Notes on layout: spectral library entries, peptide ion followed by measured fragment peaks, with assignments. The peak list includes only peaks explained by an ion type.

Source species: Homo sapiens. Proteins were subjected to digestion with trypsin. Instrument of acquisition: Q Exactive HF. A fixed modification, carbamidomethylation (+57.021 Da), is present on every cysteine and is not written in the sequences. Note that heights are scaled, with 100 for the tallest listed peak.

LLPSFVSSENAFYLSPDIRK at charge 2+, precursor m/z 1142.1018
199.180 <7> [a2]  227.175 <9> [b2]  332.160 <33> [internal-PSF]  416.296 <57> [y3]  431.228 <13> [internal-PSFV]
628.375 <36> [y5]  715.409 <34> [y6]  828.504 <10> [y7]  991.557 <22> [y8]  1020.518 <8> [y18-NH3²⁺]
1029.024 <57> [y18²⁺]  1029.520 <100> [y18²⁺ iso1]  1138.641 <20> [y9]  1323.683 <10> [y11]  1452.741 <11> [y12]
1626.797 <45> [y14]  1627.793 <49> [y14 iso1]  1725.899 <12> [y15]
Posterior probability: 0.99